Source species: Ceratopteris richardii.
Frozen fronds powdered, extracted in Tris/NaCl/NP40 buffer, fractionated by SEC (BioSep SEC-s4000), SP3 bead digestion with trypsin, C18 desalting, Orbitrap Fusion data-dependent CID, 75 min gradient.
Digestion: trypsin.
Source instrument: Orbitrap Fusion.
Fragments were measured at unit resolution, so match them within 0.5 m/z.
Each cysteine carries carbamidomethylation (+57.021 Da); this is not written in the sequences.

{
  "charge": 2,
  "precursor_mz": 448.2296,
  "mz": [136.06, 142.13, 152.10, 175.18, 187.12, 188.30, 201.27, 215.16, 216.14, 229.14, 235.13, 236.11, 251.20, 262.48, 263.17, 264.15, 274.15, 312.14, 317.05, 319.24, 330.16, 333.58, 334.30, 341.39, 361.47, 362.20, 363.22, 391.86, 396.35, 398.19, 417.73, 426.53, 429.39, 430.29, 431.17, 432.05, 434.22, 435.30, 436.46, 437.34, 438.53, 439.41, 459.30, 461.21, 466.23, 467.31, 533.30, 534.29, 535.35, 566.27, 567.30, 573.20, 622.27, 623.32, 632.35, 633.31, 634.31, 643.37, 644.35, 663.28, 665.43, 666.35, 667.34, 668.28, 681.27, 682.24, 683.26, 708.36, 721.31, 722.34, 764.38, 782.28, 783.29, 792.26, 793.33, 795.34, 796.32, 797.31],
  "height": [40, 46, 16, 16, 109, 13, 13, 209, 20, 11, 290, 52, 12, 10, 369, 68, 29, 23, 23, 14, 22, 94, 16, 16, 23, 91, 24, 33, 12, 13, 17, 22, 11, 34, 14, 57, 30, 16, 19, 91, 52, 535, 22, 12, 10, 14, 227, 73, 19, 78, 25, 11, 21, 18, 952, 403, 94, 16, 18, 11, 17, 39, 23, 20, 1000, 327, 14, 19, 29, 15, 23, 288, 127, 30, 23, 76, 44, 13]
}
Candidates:
1. ITDEYVR: 0.99
Modifications: none
Elemental formula: C39H62N10O14
Monoisotopic mass: 894.4447 Da
Measured neutral mass: 894.445 Da
Residues the ladder does not order: none
Peak labels: 274.15 y2+, 437.34 y3+, 566.27 y4+, 681.27 y5+, 782.28 y6+, 215.16 b2+, 330.16 b3+, 459.30 b4+, 622.27 b5+, 721.31 b6+, 764.38 y6-H2O+, 312.14 b3-H2O+, 187.12 a2+, 439.41 parent-H2O++, 136.06 imm. Y, 567.30 y4+ 13C, 682.24 y5+ 13C, 722.34 b6+ 13C, 783.29 y6+ 13C